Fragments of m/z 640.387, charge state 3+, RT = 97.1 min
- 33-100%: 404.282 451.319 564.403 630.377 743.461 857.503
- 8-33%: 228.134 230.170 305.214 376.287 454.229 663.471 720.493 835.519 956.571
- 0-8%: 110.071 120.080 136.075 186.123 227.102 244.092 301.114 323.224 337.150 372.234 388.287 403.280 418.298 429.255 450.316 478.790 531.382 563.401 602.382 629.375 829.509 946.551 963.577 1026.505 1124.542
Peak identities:
451.319  y1 +K[+304.2071]
564.403  y2 +L
663.471  y3 +V
720.493  y4 +G
835.519  y5 +N[+0.9840]
963.577  y6 +Q
404.282  b1 +[+304.2071]-V
630.377  b3 +PE
743.461  b4 +L
857.503  b5 +N
956.571  b6 +V
946.551  y6-17
376.287  a1
602.382  a3
829.509  a5
227.102  internal PE
228.134  internal LN
244.092  internal QN[+0.9840]
301.114  internal QN[+0.9840]G
454.229  internal PELN
305.214  cleaved tag
First choice: [+304.2071]-VPELNVQN[+0.9840]GVLK[+304.2071]
Probability: 0.99
Modified residues: a TMTpro tag on the N-terminus, deamidation on N8 and a TMTpro tag on K12
Theoretical neutral mass: 1918.1385 Da
Intensity explained: 84%
Backbone bonds with an ion: 10 of 11
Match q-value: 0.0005
Protein: Splicing factor 3B subunit 1 (Sf3b1, Q99NB9)
Protein positions: 1138-1149

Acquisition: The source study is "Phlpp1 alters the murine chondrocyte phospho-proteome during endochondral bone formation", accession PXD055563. The sample was taken from Mus musculus. Recorded for this sample: material: chondrocytes; extract: total protein (unenriched); fraction: 06. The peptides result from digestion with trypsin. MS used: Orbitrap Fusion Lumos.